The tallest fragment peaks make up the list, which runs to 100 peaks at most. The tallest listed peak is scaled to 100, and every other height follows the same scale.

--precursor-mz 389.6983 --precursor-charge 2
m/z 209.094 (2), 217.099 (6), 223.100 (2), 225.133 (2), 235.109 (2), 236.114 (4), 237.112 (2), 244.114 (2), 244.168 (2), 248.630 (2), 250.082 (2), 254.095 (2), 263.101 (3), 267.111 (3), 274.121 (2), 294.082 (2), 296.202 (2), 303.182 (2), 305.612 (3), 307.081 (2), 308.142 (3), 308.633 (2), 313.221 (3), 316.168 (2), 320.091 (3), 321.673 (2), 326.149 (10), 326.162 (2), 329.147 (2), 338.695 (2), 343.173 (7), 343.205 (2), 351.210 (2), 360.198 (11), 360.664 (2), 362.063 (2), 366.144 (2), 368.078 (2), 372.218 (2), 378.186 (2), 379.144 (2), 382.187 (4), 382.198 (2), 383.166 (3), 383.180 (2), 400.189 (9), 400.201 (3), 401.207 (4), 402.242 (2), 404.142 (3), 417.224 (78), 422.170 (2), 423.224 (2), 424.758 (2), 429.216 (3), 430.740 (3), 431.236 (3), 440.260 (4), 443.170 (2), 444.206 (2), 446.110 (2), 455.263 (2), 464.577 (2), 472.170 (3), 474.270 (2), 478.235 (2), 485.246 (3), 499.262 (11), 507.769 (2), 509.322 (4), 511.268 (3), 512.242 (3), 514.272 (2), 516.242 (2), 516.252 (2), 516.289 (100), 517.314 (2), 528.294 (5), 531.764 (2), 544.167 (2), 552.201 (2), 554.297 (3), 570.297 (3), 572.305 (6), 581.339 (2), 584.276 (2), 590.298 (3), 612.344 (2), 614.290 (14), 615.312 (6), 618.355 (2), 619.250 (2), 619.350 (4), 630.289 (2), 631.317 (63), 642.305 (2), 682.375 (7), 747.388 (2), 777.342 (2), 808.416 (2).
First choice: FDVGGQR
Match probability: 0.98
Competing matches: n/a
Modifications: none; Molecular formula: C33H51N11O11; Share of listed intensity explained: 56%; Measured neutral mass: 777.382 Da; Residues the ladder does not order: Q6-R7
Fragment annotation: y(2) = 303.182 | y(3) = 360.198 | y(4) = 417.224 | y(5) = 516.289 | y(6) = 631.317 | b(2) = 263.101 | y(3)-NH3 = 343.173 | y(4)-NH3 = 400.189 | y(5)-NH3 = 499.262 | y(6)-NH3 = 614.290 | a(2) = 235.109 | int(DVGG) = 329.147

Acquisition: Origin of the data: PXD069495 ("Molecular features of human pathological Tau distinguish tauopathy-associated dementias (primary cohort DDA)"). The origin of the sample is Homo sapiens. Experimental condition: material: cerebral cortex; clinical group: Alzheimer disease; extract: sarkosyl-insoluble fraction. The digest was prepared with trypsin. Acquired on timsTOF Pro.